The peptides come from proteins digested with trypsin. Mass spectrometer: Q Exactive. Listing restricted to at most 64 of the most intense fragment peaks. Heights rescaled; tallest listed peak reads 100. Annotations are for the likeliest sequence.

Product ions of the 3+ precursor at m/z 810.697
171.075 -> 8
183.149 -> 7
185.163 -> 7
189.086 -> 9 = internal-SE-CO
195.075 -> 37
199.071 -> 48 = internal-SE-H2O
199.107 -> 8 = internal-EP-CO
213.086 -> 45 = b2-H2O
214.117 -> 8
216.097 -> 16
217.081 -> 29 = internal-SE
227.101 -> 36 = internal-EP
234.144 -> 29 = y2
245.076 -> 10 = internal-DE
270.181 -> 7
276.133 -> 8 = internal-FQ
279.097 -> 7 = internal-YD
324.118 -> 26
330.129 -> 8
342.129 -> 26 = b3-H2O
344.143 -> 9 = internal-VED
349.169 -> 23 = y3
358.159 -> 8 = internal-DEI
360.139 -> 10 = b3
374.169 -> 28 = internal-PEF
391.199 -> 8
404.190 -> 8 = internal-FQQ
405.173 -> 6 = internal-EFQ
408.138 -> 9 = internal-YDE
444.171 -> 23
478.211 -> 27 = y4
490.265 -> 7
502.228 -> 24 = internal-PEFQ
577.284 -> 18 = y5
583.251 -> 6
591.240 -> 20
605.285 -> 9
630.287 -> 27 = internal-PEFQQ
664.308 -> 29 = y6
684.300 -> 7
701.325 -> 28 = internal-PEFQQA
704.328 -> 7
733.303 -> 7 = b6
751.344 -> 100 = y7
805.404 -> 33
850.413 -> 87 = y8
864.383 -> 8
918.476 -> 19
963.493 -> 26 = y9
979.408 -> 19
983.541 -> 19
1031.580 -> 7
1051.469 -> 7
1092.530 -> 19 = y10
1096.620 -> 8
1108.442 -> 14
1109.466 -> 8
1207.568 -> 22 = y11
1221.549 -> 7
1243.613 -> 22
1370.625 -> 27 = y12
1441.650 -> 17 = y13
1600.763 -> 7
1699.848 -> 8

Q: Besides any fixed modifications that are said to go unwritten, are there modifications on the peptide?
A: Yes. The peptide carries the following: acetylation on the N-terminus.

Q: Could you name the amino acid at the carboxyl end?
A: Residue: lysine (K).

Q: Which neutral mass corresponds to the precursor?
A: (m/z − 1.00728) × 3 = 2429.069 Da.

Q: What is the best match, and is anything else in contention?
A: {"[+42.0106]-TSEPEFQQAYDEIVSSVEDSK": "99%"}

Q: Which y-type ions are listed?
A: y2, y3, y4, y5, y6, y7, y8, y9, y10, y11, y12 and y13.

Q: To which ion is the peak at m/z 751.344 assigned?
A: Peak at m/z 751.344, assigned y7: the last 7 residues (SSVEDSK), charge 1+.

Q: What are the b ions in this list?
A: b3 and b6.